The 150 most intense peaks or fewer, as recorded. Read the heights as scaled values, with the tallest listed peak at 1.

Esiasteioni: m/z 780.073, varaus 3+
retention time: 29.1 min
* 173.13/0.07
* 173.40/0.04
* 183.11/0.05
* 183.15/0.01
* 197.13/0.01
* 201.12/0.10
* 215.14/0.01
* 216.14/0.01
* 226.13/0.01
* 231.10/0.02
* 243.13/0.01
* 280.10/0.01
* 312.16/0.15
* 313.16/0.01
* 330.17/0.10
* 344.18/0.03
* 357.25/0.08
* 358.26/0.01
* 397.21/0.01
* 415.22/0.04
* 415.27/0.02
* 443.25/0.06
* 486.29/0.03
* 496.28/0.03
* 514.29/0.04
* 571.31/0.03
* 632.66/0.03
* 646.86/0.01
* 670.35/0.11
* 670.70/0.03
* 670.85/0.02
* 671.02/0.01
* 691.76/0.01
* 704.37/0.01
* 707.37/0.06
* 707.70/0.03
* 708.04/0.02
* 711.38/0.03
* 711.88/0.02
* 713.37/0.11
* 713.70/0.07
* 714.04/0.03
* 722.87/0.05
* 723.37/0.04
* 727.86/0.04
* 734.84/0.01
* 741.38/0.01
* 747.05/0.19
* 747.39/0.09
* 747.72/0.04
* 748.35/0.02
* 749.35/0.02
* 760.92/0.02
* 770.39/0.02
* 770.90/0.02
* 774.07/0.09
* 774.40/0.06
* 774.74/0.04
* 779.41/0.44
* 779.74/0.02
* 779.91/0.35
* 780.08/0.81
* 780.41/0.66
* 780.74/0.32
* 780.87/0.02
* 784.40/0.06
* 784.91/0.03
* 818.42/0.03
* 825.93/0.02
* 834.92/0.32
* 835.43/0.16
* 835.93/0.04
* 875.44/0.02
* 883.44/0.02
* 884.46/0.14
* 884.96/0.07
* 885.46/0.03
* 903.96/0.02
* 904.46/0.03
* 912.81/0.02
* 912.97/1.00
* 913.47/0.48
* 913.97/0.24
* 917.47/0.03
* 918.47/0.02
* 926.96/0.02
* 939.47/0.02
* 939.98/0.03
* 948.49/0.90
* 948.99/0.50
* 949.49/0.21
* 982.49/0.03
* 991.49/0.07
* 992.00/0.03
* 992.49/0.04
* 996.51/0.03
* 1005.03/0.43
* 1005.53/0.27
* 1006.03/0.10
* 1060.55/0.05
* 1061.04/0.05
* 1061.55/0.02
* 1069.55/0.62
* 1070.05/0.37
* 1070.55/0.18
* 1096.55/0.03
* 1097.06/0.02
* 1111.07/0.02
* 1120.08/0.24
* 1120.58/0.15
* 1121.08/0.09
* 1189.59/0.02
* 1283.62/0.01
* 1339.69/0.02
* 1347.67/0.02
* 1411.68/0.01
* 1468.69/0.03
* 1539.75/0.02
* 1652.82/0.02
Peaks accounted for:
- 357.25: y3 +PIK
- 486.29: y4 +E
- 704.37: y6 +MS
- 818.42: y7 +N
- 917.47: y8 +V
- 1339.69: y11 +RHQ[Deamidated]
- 670.35: y11++
- 727.86: y12++ +D
- 784.40: y13++ +I
- 834.92: y14++ +T
- 884.46: y15++ +V
- 912.97: y16++ +G
- 948.49: y17++ +A
- 1005.03: y18++ +L
- 1069.55: y19++ +E
- 713.37: y19+++
- 1120.08: y20++ +T
- 747.05: y20+++
- 201.12: b2 +VT
- 330.17: b3 +E
- 443.25: b4 +L
- 514.29: b5 +A
- 571.31: b6 +G
- 646.86: b12++
- 711.38: b13++ +Q[Deamidated]
- 760.92: b14++ +V
- 883.44: b16++ +NM
- 926.96: b17++ +S
- 991.49: b18++ +E
- 1096.55: b20++ +PI
- 825.93: y14-H2O++
- 875.44: y15-H2O++
- 903.96: y16-H2O++
- 904.46: y16-NH3++
- 939.47: y17-H2O++
- 939.98: y17-NH3++
- 996.51: y18-NH3++
- 1060.55: y19-H2O++
- 1111.07: y20-H2O++
- 183.11: b2-H2O
- 312.16: b3-H2O
- 496.28: b5-H2O
- 982.49: b18-H2O++
- 173.13: a2
- 774.07: p-H2O+++
- 780.08: p+++
- 197.13: internal TI-H2O
- 215.14: internal TI
- 231.10: internal TE
- 243.13: internal EL
- 344.18: internal TEL
- 415.22: internal TELA
- 313.16: b3-H2O iso1
- 358.26: y3 iso1
- 670.85: y11++ iso1
- 711.88: b13++ iso1
- 713.70: y19+++ iso1
- 714.04: y19+++ iso2
- 747.39: y20+++ iso1
- 747.72: y20+++ iso2
- 774.40: p-H2O+++ iso1
- 774.74: p-H2O+++ iso2
- 780.41: p+++ iso1
- 780.74: p+++ iso2
- 835.43: y14++ iso1
- 835.93: y14++ iso2
- 884.96: y15++ iso1
- 885.46: y15++ iso2
- 913.47: y16++ iso1
- 913.97: y16++ iso2
- 918.47: y8 iso1
- 948.99: y17++ iso1
- 949.49: y17++ iso2
- 992.00: b18++ iso1
- 992.49: b18++ iso2
- 1005.53: y18++ iso1
- 1006.03: y18++ iso2
- 1061.04: y19-H2O++ iso1
- 1061.55: y19-H2O++ iso2
- 1070.05: y19++ iso1
- 1070.55: y19++ iso2
- 1120.58: y20++ iso1
- 1121.08: y20++ iso2
Matches:
- VTELAGVTIDRHQ[Deamidated]VNMSEPIK (secure)
Mods: deamidation on Q13
Formula: C100H168N28O34S
Monoisotopic mass: 2337.1998 Da
Share of listed intensity explained: 88%
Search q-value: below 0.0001
Protein match: Large ribosomal subunit protein bL9 (rplI, A0A0D8FVP4)
Protein positions: 102-122
Order not fixed by the main ion series: R11-H12, P19-I20

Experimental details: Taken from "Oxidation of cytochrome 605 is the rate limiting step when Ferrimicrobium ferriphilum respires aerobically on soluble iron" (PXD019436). The sample originates from Ferrimicrobium acidiphilum DSM 19497. The sample: run type: fraction series; strain: DSM 19497; material: cells; fraction: basic reverse phase fraction 09. Proteins were proteolysed with trypsin. Run on Orbitrap Fusion, fragmented with HCD.